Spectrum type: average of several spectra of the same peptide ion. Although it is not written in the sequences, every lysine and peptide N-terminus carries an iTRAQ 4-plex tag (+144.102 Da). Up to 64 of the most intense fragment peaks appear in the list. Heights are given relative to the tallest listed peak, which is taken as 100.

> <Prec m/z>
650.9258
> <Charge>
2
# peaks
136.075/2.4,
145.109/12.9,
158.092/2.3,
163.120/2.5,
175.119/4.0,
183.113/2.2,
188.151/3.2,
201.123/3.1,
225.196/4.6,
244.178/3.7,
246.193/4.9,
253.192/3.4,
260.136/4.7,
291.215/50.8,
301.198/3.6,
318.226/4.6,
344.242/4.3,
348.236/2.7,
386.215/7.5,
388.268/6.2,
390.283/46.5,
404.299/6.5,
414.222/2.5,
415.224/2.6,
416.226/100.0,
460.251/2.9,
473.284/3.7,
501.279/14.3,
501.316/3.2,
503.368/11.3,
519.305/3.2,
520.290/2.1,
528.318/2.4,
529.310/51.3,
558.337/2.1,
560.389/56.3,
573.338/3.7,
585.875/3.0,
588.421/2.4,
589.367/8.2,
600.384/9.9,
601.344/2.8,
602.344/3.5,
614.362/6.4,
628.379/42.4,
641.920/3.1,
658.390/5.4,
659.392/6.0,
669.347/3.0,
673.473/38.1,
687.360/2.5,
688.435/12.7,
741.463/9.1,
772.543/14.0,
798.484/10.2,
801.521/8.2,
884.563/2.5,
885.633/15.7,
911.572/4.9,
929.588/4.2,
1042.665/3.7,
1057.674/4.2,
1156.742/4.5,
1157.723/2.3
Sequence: VGDLVIGIVK, 99%
Mods: only the fixed ones | Share of listed intensity explained: 72% | Cleavages seen: 9 of 9
Fragment assignments: 145.109 (tag ion); 244.178 (b1); 291.215 (y1); 301.198 (b2); 390.283 (y2); 416.226 (b3); 501.316 (a4); 503.368 (y3); 529.310 (b4); 560.389 (y4); 600.384 (a5); 628.379 (b5); 641.920 (precursor-H2O++); 673.473 (y5); 741.463 (b6); 772.543 (y6); 798.484 (b7); 885.633 (y7); 911.572 (b8); 1057.674 (y9)

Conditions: Species of origin: Plasmodium falciparum. Fragmentation was carried out by HCD.